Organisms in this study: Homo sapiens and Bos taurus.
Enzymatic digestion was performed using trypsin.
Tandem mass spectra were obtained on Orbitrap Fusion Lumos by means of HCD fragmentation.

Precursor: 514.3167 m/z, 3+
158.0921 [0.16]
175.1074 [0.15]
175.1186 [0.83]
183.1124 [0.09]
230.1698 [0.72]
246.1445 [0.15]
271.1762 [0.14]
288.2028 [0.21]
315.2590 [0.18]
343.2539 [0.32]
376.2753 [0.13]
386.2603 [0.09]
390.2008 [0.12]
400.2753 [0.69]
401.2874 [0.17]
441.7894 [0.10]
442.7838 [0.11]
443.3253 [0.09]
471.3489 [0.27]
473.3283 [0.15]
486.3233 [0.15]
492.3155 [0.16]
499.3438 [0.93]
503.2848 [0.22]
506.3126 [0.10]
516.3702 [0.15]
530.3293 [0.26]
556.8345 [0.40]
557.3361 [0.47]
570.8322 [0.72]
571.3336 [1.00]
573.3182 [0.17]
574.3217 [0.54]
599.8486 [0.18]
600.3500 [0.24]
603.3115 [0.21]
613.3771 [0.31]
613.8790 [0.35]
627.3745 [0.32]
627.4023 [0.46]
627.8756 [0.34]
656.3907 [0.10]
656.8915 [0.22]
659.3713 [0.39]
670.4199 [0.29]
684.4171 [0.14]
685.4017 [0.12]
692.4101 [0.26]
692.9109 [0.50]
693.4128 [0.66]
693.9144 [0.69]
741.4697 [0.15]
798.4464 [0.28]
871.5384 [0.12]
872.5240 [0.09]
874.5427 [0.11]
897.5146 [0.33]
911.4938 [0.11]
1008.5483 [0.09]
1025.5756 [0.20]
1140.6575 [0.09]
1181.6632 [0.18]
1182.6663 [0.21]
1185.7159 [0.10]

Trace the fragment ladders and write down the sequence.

In neutral form, the 3+ precursor at m/z 514.3167 has a mass of 1539.928 Da.

y fragments, read from the C-terminus, starting with one water and one proton (19.018):
y1 175.1186: +156.1008 = R
y2 288.2028: +113.0842 = L/I
y3 401.2874: +113.0846 = L/I
y4 530.3293: +129.0419 = E
y5 659.3713: +129.0420 = E
Remaining mass between the last y ion and MH+: 881.56 = a stretch that the mass alone does not identify

b ions read from the N-terminal end; the starting point is a proton (1.007):
b1 343.2539: +342.2466 = L/I with the terminal +229.16
b2 400.2753: +57.0214 = G
b3 499.3438: +99.0685 = V
b4 627.4023: +128.0585 = Q
b? 1140.6575: +513.2552 = a stretch that the mass alone does not identify
The gap from the last b ion to the whole peptide (MH+, less water) is 382.27, which corresponds to a stretch that the mass alone does not identify

Between the cleavages of b 627.4023 and y 659.3713, by the precursor mass: 255.17 = a gap that could be R + V

What the steps support is [TMT6plex]-LGVQ{255.17}EELLR; they leave the rest open. L = Leu or Ile.

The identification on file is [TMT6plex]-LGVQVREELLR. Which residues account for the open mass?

255.17 = VR (calculated 255.170)
Total: 1539.930 Da calculated, 1539.928 Da from the precursor.

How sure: secure
Fragment assignments:
* 175.1186 = y_1
* 288.2028 = y_2
* 401.2874 = y_3
* 530.3293 = y_4
* 659.3713 = y_5
* 571.3336 = y_9++
* 599.8486 = y_10++
* 343.2539 = b_1
* 400.2753 = b_2
* 499.3438 = b_3
* 627.4023 = b_4
* 441.7894 = b_6++
* 506.3126 = b_7++
* 1140.6575 = b_8
* 570.8322 = b_8++
* 627.3745 = b_9++
* 158.0921 = y_1-NH3
* 271.1762 = y_2-NH3
* 798.4464 = y_6-NH3
* 897.5146 = y_7-NH3
* 1025.5756 = y_8-NH3
* 1181.6632 = y_10-NH3
* 315.2590 = a_1
* 471.3489 = a_3
* 230.1698 = tag ion
* 600.3500 = y_10++ isotope
* 627.8756 = b_9++ isotope
* 1182.6663 = y_10-NH3 isotope